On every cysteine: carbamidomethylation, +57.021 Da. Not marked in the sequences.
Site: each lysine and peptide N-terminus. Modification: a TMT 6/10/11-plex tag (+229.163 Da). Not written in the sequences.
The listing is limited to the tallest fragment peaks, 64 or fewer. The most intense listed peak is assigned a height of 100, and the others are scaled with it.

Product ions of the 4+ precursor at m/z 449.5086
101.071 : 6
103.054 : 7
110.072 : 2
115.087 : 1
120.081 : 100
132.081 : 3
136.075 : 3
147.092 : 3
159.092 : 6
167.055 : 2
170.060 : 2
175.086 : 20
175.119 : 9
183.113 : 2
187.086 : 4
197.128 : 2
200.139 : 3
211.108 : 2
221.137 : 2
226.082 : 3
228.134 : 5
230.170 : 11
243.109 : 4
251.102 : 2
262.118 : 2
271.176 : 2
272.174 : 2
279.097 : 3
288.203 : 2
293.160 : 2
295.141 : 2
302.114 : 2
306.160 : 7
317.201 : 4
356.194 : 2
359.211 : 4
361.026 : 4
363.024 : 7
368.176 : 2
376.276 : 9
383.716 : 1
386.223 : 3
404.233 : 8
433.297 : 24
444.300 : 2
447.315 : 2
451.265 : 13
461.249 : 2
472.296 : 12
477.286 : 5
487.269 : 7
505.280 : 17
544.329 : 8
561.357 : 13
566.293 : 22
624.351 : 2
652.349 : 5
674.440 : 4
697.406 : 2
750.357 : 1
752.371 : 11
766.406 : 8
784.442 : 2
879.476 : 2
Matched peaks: y1 +K (376.276), y2 +G (433.297), y3 +Q (561.357), y4 +L (674.440), b1 +S (317.201), b2 +S (404.233), b3 +T (505.280), b4 +F (652.349), b6 +NL (879.476), y3-NH3 (544.329), b2-H2O (386.223), b3-H2O (487.269), a3 (477.286), a4 (624.351), int(NL-CO) (200.139), int(NL) (228.134), int(NQ) (243.109), int(FN) (262.118), int(LNQ) (356.194), imm(Q) (101.071), imm(F) (120.081), intact tag (230.170)
Rank 1: SSTFNLNQLQGK
Reliability: confident
Formula: C73[13C]8H133N19[15N]2O24 | Mass error: +0.6 ppm | Share of listed intensity explained: 56% | Bonds covered: 9 of 11 | Precursor neutral mass: 1794.005 Da | Stretches of unproven order: N5-L6, N7-Q8

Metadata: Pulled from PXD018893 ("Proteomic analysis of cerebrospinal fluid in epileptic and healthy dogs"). The sample was obtained from Canis lupus familiaris. Sample conditions: material: cerebrospinal fluid. The protease used was trypsin. Instrument of acquisition: Q Exactive Plus.